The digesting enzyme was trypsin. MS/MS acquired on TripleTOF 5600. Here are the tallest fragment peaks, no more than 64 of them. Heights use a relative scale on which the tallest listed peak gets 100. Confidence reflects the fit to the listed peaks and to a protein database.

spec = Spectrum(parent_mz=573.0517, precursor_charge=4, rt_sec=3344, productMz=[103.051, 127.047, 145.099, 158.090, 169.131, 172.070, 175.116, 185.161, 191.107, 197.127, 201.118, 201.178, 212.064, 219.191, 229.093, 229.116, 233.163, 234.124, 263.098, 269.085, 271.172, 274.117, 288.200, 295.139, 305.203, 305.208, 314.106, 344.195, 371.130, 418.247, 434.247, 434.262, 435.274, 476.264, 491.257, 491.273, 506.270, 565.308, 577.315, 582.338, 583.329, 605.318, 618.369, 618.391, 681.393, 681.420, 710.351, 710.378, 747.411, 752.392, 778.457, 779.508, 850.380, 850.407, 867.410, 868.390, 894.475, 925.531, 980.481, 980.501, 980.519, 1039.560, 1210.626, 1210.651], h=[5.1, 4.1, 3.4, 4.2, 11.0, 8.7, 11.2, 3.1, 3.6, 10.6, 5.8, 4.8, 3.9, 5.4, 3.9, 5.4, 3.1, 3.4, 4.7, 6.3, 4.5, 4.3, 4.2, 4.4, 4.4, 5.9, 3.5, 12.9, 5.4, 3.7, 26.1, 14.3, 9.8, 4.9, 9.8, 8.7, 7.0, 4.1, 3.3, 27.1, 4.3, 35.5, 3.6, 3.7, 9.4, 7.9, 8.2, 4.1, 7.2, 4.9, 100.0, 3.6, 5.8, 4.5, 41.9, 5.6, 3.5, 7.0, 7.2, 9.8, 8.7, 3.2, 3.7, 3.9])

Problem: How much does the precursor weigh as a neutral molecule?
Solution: By the relation M = (m/z − 1.00728) × 4, M is 2288.178 Da.

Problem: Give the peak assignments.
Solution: {"y1-NH3": 158.090, "internal PV-CO": 169.131, "internal GN": 172.070, "y1": 175.116, "internal PV": 197.127, "internal NN": 229.093, "internal DL": 229.116, "y2-NH3": 271.172, "y2": 288.200, "internal FPV": 344.195, "y3-NH3": 418.247, "b1": 434.262, "y3": 435.274, "b2": 491.273, "y4-NH3": 565.308, "y9++": 577.315, "y4": 582.338, "b3": 605.318, "y5": 681.420, "b4": 752.392, "y6": 778.457, "b5-NH3": 850.380, "b5": 867.410, "y7": 925.531, "b6": 980.501, "y8": 1039.560, "y10": 1210.626}

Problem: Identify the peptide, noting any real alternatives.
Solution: (+304.21)-EGNFDLVGNNFPVFFIR
Estimated probability: 99%

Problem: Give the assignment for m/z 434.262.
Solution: The signal at m/z 434.262 is annotated b1: the first residue (E), charge 1+.